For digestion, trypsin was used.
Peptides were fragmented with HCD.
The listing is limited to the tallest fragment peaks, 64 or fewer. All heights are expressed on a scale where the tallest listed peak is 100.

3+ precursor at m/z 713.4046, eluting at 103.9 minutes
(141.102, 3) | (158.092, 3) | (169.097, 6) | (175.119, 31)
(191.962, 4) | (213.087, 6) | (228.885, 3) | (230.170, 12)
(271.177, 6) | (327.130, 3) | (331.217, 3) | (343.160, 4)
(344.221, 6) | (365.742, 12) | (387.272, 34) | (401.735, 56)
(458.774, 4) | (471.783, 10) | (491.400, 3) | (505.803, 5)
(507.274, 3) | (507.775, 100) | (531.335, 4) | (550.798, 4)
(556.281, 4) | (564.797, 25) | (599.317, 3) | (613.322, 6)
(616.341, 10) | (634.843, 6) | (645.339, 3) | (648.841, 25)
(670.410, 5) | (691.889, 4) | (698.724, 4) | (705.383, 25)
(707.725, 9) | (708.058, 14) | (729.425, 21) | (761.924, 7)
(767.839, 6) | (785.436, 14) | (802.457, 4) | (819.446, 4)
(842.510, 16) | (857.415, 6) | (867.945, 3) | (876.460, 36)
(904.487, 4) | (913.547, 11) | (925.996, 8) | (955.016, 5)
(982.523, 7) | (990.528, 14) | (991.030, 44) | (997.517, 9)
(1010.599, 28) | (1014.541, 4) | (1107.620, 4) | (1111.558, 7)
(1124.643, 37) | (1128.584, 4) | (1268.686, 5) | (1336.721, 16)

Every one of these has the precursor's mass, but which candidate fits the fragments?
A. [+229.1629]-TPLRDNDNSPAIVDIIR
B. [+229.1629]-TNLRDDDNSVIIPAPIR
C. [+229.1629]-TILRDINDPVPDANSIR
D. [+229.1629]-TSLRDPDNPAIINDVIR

[+229.1629]-TSLRDPDNPAIINDVIR, labeled D.

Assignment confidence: 90%
Peaks accounted for:
mz,ion
175.12,y1
387.27,y3
616.34,y5
729.43,y6
842.51,y7
913.55,y8
1010.60,y9
505.80,y9^2+
1124.64,y10
1336.72,y12
904.49,y16^2+
331.22,b1
531.34,b3
344.22,b4^2+
802.46,b5
401.74,b5^2+
1014.54,b7
507.78,b7^2+
1128.58,b8
564.80,b8^2+
613.32,b9^2+
648.84,b10^2+
705.38,b11^2+
761.92,b12^2+
876.46,b14^2+
926.00,b15^2+
158.09,y1-17
271.18,y2-17
599.32,y5-17
1107.62,y10-17
670.41,b4-17
785.44,b5-17
997.52,b7-17
1111.56,b8-17
556.28,b8-17^2+
867.95,b14-17^2+
707.73,precursor-17^3+
141.10,internal PA-28
169.10,internal PA
213.09,internal DP
327.13,internal PDN
343.16,internal IND
230.17,whole tag
708.06,precursor-17^3+ iso1